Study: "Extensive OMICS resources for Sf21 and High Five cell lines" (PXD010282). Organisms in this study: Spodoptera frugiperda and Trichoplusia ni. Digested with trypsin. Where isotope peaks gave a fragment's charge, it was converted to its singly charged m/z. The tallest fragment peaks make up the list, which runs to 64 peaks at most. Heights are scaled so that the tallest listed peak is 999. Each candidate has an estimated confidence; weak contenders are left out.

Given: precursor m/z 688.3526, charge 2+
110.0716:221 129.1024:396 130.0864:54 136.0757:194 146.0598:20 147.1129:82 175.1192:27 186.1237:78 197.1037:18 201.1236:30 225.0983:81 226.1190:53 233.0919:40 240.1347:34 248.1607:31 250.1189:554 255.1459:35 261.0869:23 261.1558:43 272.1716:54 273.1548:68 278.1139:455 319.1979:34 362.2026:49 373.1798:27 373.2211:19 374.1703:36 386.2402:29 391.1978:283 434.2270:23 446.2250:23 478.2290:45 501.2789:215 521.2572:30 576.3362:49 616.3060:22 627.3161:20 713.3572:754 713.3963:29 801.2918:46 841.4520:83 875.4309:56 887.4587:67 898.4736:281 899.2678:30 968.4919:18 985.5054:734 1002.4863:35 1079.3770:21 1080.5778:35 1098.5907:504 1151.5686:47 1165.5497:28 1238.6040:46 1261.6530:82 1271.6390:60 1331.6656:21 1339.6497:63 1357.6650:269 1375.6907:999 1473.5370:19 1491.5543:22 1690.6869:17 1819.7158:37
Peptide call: NYLSGKPDQTPR
Estimated confidence: 99%
Not ruled out: none in contention
Mods: none
Explained intensity: 72%
Bonds covered: 11 of 11
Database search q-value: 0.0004
Precursor neutral mass: 1374.691 Da
Stretches of unproven order: none
Explained peaks: {"136.0757": "imm(Y)", "175.1192": "y_1", "186.1237": "internal-GK", "201.1236": "internal-LS", "250.1189": "a_2", "255.1459": "y_2-NH3", "261.0869": "b_2-NH3", "272.1716": "y_2", "273.1548": "internal-SGK", "278.1139": "b_2", "373.2211": "y_3", "374.1703": "b_3-NH3", "386.2402": "internal-LSGK", "391.1978": "b_3", "478.2290": "b_4", "501.2789": "y_4", "616.3060": "y_5", "713.3572": "y_6", "841.4520": "y_7", "875.4309": "b_8", "898.4736": "y_8", "985.5054": "y_9", "1080.5778": "y_10-H2O", "1098.5907": "y_10", "1261.6530": "y_11", "1375.6907": "precursor"}